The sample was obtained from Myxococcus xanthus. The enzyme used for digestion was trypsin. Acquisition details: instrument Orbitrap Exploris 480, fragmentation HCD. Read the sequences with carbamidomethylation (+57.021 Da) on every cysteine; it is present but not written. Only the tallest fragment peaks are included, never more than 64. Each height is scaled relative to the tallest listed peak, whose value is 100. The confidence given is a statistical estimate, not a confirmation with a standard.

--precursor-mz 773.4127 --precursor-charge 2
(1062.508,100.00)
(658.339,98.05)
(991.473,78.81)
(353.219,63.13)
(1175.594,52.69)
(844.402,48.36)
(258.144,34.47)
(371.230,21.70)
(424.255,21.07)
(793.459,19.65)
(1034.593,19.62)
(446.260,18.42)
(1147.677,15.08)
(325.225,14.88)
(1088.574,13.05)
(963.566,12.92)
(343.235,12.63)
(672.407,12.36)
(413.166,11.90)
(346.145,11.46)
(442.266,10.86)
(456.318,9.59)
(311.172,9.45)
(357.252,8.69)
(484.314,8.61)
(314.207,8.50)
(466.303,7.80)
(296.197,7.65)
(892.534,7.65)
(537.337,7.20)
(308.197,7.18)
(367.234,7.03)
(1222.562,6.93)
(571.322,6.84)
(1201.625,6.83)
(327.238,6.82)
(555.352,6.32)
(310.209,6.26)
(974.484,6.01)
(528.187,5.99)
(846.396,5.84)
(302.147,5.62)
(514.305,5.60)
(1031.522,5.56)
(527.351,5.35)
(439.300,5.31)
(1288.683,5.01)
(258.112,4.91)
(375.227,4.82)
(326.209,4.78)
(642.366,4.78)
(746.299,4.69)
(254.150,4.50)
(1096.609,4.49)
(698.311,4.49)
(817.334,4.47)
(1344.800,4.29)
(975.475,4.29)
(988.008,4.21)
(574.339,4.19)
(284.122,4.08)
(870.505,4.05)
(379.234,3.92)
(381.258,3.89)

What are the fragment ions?
375.23  y3
446.26  y4
658.34  y6
844.40  y8
991.47  y9
1062.51  y10
1175.59  y11
1288.68  y12
258.14  b3
371.23  b4
484.31  b5
555.35  b6
353.22  b4-H2O
466.30  b5-H2O
537.34  b6-H2O
343.24  a4
456.32  a5
527.35  a6
284.12  ADP internal
296.20  LSI-H2O internal
314.21  LSI internal
413.17  PDAE internal

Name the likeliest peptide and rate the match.
GLSILAFADPDAEVK
Estimated confidence: 0.99